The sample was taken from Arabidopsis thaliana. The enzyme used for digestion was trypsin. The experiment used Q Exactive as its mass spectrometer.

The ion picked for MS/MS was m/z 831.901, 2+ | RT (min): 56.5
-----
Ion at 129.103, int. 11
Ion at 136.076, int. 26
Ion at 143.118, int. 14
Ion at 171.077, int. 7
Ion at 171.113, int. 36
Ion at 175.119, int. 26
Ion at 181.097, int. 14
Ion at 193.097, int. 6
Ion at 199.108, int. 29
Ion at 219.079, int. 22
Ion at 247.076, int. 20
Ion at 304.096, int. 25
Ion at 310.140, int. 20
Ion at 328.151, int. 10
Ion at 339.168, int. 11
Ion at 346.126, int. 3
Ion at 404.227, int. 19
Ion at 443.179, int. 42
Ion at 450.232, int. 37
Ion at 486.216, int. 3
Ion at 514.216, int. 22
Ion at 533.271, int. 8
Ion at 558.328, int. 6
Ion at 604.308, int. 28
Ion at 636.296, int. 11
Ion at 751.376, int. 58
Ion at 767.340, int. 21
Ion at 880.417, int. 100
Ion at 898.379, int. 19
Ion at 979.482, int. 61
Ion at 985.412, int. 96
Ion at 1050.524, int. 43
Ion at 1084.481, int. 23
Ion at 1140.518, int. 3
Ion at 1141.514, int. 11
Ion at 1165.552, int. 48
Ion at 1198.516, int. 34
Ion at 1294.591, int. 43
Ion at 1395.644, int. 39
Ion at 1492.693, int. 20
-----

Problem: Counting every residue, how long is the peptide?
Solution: Peptide length = 15 residues.

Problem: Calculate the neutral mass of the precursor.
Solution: 1661.787 Da, the result of (m/z minus 1.00728) times 2.

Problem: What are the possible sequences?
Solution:
1. AVPTEDAVEFAETQR, probability 99%

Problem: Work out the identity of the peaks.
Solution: {"175.119": "y1", "404.227": "y3", "533.271": "y4", "604.308": "y5", "751.376": "y6", "880.417": "y7", "979.482": "y8", "1050.524": "y9", "1165.552": "y10", "1294.591": "y11", "1395.644": "y12", "1492.693": "y13", "171.113": "b2", "143.118": "a2", "181.097": "internal PT-H2O", "199.108": "internal PT", "310.140": "internal PTE-H2O", "328.151": "internal PTE", "346.126": "internal TED", "443.179": "internal PTED", "514.216": "internal PTEDA"}
Likely also present: DMGYNVSMMADSTSR, charge 2, m/z 832.84; its peaks: b2 247.076, b3 304.096, y4 450.232, y6 636.296, y7 767.340, y8 898.379, y9 985.412, y10 1084.481, y11 1198.516